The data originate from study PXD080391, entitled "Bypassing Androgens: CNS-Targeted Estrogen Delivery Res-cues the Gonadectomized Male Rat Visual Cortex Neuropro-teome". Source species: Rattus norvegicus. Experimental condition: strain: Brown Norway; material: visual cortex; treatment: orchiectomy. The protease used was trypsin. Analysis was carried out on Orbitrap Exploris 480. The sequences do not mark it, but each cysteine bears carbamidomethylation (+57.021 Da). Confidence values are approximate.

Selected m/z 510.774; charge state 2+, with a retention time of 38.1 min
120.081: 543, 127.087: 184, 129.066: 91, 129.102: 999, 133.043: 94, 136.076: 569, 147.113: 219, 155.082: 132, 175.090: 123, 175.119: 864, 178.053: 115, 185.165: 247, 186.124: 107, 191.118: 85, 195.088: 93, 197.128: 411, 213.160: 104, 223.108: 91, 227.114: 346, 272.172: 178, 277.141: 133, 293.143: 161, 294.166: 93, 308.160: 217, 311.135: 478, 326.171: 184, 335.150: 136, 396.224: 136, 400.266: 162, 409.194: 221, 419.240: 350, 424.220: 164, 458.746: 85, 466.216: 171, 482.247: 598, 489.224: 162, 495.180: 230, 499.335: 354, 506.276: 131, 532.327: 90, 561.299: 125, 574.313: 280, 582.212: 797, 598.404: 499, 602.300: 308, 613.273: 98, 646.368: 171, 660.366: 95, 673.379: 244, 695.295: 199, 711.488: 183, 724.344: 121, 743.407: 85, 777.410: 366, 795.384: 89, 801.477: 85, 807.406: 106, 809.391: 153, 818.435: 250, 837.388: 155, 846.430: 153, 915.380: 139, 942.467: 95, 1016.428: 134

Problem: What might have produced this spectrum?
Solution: SRMNIPFR
How sure: 99%

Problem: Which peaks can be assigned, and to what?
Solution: y1 at 175.119 | y3 at 419.240 | y4 at 532.327 | y5 at 646.368 | y6 at 777.410 | b4 at 489.224 | b7 at 846.430 | y7-NH3²⁺ at 458.746 | b2-NH3 at 227.114 | b5-NH3²⁺ at 293.143 | a7 at 818.435 | immonium F at 120.081

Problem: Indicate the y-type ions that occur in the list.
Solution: y1, y3, y4, y5 and y6.

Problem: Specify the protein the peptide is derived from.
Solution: Phosphoserine aminotransferase (Psat1, A0A0G2KAC0), residues 299 to 306; number of other genes with the same peptide: 2.